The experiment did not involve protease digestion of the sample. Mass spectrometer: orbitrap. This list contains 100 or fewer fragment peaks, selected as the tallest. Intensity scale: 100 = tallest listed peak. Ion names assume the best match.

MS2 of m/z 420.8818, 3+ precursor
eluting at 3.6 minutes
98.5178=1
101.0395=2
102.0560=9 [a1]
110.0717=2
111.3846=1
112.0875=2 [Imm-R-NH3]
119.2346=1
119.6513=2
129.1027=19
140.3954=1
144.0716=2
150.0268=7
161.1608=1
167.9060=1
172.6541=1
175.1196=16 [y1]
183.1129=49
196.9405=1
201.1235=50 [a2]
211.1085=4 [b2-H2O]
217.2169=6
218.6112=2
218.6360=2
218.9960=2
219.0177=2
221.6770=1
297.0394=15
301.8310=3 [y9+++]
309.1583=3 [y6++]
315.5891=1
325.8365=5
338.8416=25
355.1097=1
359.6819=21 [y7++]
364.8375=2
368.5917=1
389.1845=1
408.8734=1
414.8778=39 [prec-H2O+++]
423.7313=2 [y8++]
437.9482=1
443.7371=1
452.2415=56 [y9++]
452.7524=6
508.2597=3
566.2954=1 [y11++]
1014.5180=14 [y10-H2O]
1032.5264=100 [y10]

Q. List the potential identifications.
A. EVEGKTGGRGDR
Posterior probability: 99%